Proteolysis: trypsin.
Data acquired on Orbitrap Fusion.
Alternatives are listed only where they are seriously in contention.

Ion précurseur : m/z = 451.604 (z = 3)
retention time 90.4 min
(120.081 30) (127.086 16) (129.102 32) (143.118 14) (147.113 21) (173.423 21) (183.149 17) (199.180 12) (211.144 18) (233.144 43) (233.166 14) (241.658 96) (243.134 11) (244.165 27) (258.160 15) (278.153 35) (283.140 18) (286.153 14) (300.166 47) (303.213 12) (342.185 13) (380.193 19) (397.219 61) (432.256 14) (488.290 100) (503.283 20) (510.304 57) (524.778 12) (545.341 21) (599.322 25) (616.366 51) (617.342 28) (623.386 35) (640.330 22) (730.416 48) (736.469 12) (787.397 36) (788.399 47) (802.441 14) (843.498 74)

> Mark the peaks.
147.113 is y1 +K, 278.153 is y2 +M, 488.290 is y4 +PI, 730.416 is y6 +LE, 843.498 is y7 +L, 300.166 is b3 +KGN, 397.219 is b4 +P, 510.304 is b5 +I, 623.386 is b6 +L, 736.469 is b7 +L, 129.102 is y1-H2O, 599.322 is y5-H2O, 283.140 is b3-NH3, 380.193 is b4-NH3, 183.149 is internal-PI-CO, 211.144 is internal-PI, 243.134 is internal-LE, 342.185 is internal-PIM

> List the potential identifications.
KGNPILLEPIMK
Chance of being right: 99%

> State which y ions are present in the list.
y1, y2, y4, y6 and y7.